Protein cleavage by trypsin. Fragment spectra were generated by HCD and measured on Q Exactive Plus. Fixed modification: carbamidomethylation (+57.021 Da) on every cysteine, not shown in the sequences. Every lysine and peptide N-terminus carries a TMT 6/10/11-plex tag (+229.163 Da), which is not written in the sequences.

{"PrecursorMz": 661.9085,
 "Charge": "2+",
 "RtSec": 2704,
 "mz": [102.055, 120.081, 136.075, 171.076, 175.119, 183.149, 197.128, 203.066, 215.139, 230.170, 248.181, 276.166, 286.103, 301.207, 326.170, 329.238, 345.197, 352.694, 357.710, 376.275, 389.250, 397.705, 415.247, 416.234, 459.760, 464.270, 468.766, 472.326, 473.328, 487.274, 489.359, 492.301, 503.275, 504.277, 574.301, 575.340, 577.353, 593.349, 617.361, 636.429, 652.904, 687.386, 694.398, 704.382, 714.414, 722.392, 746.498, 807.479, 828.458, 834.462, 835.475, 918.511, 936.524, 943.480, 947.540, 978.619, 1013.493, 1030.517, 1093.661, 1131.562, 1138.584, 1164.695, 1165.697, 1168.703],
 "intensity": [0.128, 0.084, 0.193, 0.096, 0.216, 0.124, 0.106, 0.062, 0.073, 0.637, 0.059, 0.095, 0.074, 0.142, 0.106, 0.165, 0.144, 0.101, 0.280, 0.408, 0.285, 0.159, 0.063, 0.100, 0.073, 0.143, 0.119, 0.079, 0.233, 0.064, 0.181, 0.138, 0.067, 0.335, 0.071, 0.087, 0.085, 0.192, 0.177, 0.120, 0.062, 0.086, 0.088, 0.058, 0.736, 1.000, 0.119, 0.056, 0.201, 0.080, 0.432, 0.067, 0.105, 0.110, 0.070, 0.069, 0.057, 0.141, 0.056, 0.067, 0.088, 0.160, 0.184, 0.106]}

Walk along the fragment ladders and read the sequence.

Converting the precursor at m/z 661.9085 (2+) to neutral mass gives 1321.802 Da.

We read the y series from the C-terminus, starting from water plus a proton (19.018):
y1 376.275: +357.257 = K(+229.16)
y2 489.359: +113.084 = L/I
y3 636.429: +147.070 = F
y? 978.619: +342.190 = possibly R + W
Remainder from the last y ion to MH+: 344.19 = D with the terminal +229.16

b fragments, read from the N-terminus, starting with one proton (1.007):
b1 345.197: +344.190 = D with the terminal +229.16
b2 416.234: +71.037 = A
b3 487.274: +71.040 = A
b4 574.301: +87.027 = S
b5 687.386: +113.085 = L/I
b6 834.462: +147.076 = F
b7 947.540: +113.078 = L/I
What is left from the last b ion to MH+ less water: 357.26 = K(+229.16)

The matched peptide reads DAASLFLK and has a calculated mass of 1321.801 Da. Telling L from I takes more than these masses.

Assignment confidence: very strong, 99%
Fragment ions: 120.081 [F immonium]; 230.170 [whole tag]; 345.197 [b1+]; 376.275 [y1+]; 416.234 [b2+]; 487.274 [b3+]; 489.359 [y2+]; 574.301 [b4+]; 636.429 [y3+]; 652.904 [parent-H2O++]; 687.386 [b5+]; 834.462 [b6+]; 947.540 [b7+]; 978.619 [y7+]